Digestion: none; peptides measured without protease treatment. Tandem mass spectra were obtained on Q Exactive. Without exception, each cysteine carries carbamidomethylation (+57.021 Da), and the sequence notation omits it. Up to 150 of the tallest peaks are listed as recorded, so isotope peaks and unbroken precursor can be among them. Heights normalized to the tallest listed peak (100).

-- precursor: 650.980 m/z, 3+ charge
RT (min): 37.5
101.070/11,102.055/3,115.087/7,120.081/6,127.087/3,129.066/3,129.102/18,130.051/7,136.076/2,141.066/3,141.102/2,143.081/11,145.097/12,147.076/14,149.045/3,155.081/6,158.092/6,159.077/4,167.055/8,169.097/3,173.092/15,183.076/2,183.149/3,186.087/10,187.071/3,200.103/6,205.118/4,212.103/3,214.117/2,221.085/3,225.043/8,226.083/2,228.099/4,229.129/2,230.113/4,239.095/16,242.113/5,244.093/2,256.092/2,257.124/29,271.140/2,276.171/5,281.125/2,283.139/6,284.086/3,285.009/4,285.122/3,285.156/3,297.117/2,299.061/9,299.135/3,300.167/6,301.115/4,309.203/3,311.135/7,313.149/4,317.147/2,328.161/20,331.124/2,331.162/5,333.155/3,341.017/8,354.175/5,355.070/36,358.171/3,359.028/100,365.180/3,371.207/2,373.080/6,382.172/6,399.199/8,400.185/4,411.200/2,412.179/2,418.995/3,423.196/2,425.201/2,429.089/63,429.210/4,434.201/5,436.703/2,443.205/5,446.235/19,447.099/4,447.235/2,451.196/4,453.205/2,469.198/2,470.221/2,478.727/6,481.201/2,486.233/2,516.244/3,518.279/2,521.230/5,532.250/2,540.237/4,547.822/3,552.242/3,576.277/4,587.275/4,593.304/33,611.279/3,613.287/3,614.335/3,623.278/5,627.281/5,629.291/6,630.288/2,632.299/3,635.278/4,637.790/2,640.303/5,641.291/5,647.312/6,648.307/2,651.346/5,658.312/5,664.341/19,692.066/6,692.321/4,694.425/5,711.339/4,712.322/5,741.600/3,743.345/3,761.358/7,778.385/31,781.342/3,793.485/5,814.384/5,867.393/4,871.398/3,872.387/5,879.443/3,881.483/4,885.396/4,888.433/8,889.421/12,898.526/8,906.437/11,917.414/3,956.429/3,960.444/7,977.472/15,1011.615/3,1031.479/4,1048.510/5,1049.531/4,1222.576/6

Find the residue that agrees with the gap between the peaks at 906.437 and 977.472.
The gap comes to 71.035. The residue that fits is alanine (A), residue mass 71.037.

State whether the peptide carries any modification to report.
No, there is none to report.

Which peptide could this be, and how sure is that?
AANAASTAASSAAQNAFKGNQ
Posterior probability: 99%

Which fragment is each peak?
147.076 y1; 446.235 y4; 593.304 y5; 664.341 y6; 778.385 y7; 906.437 y8; 977.472 y9; 1048.510 y10; 1222.576 y12; 647.312 y13(2+); 143.081 b2; 257.124 b3; 328.161 b4; 399.199 b5; 486.233 b6; 587.275 b7; 658.312 b8; 129.066 y1-18; 130.051 y1-17; 244.093 y2-17; 301.115 y3-17; 429.210 y4-17; 576.277 y5-17; 761.358 y7-17; 889.421 y8-17; 960.444 y9-17; 1031.479 y10-17; 516.244 y10-17(2+); 311.135 b4-17; 382.172 b5-17; 469.198 b6-17; 640.303 b8-18; 641.291 b8-17; 711.339 b9-18; 712.322 b9-17; 885.396 b11-18; 115.087 a2; 229.129 a3; 300.167 a4; 212.103 int AAS-18; 230.113 int AAS; 271.140 int AAQ; 317.147 int AASS; 331.162 int AAST; 333.155 int NAF; 358.171 int SAAQ; 447.235 int FKGN; 101.070 imm. Q; 120.081 imm. F

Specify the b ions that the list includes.
b2, b3, b4, b5, b6, b7 and b8.

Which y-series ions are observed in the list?
y1, y4, y5, y6, y7, y8, y9, y10, y12 and y13.

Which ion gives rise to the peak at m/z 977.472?
The ion y9 accounts for m/z 977.472: the last 9 residues (AQNAFKGNQ), charge 1+.

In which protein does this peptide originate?
Secretory carrier-associated membrane protein 1 (SCAMP1, O15126, Homo sapiens), residues 317 to 337.